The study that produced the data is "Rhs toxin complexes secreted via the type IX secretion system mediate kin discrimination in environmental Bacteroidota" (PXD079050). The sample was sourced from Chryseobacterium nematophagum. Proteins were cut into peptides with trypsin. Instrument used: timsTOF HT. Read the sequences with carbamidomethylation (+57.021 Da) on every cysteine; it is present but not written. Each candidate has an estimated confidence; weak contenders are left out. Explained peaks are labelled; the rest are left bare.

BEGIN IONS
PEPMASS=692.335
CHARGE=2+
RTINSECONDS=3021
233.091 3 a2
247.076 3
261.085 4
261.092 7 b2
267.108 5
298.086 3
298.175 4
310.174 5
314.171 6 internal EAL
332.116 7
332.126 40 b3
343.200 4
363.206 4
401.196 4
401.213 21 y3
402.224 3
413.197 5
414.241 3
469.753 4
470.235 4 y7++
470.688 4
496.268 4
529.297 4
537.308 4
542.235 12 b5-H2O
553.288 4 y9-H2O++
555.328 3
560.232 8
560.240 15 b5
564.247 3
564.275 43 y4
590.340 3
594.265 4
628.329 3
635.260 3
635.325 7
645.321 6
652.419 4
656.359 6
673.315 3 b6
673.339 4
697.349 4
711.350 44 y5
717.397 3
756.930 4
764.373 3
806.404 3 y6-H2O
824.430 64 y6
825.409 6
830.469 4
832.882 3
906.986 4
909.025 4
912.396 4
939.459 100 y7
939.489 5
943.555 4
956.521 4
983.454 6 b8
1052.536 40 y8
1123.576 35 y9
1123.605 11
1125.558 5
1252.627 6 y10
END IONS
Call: MEALDLFYPER (confidence 99%)
PTMs: none
Matched intensity: 69%
Bonds covered: 8 of 10
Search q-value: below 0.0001
From protein: Signal recognition particle protein (ffh, A0A3M7L6I7)
Location: 278-288
Taxon: Chryseobacterium nematophagum
Order not shown by the fragments: P9-R11